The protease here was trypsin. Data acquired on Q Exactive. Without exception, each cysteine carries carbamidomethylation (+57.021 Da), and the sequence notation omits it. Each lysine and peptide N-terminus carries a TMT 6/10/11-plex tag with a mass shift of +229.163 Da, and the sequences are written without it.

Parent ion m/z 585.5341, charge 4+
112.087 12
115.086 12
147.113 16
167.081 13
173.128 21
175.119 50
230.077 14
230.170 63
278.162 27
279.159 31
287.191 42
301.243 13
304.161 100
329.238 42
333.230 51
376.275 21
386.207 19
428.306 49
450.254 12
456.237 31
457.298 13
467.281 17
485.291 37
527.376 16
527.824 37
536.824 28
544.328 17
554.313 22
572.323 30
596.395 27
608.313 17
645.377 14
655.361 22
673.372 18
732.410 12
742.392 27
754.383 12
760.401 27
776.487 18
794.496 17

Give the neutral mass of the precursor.
The neutral mass is 2338.107 Da, from (m/z − 1.00728) × 4.

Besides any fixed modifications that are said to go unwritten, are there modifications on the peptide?
The answer is yes: phosphorylation on T13.

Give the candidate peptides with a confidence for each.
GPTSTSIDNIDGT[Phospho]PVRDER (very high, 99%)

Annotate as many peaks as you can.
112.087 [Imm-R-NH3], 175.119 [y1], 230.077 [int DN], 230.170 [intact tag], 287.191 [b1], 304.161 [y2], 386.207 [y6(2+)], 456.237 [y8-H3PO4(2+)], 457.298 [a3], 467.281 [b3-H2O], 485.291 [b3], 544.328 [a4], 554.313 [b4-H2O], 572.323 [b4], 645.377 [a5], 655.361 [b5-H2O], 673.372 [b5], 732.410 [a6], 742.392 [b6-H2O], 754.383 [y6-NH3], 760.401 [b6]

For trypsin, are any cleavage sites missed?
Uncut after R16; total 1.

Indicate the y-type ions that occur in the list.
y1, y2 and y6.

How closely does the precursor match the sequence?
Calculation gives m/z 585.5324, hence an error of +2.9 ppm.

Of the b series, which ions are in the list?
b1, b3, b4, b5 and b6.